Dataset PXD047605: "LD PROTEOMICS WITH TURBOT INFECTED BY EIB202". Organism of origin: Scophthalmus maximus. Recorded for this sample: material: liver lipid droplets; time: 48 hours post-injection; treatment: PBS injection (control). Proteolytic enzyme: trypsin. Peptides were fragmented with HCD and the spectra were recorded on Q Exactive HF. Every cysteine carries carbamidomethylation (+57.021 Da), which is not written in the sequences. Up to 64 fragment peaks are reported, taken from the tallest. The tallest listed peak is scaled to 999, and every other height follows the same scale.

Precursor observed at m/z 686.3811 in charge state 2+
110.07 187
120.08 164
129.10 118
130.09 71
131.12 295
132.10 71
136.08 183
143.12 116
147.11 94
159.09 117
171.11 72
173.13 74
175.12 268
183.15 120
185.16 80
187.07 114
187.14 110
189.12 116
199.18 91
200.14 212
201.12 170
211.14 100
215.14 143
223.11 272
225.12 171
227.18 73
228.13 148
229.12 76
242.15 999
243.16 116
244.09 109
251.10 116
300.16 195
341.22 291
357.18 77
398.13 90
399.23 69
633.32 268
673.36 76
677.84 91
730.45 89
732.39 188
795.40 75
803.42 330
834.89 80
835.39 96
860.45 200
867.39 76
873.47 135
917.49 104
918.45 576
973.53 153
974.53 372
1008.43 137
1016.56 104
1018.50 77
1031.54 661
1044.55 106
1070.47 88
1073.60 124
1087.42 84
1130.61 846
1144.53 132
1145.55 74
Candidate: LQVLDAVSLEER
ID confidence: confident
Precursor mass error: +5.2 ppm; Explained intensity: 52%; Backbone bonds with an ion: 7 of 11; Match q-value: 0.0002
Fragment ions: 242.15 b2+ | 1130.61 y10+ | 1031.54 y9+ | 918.45 y8+ | 803.42 y7+ | 341.22 b3+ | 633.32 y5+ | 175.12 y1+ | 200.14 int QV-CO | 300.16 int LDA | 732.39 y6+ | 225.12 b2-NH3+ | 201.12 int SL | 228.13 int QV | 143.12 int AV-CO | 187.07 int DA | 229.12 int LD | 173.13 int SL-CO | 171.11 int AV | 399.23 int VLDA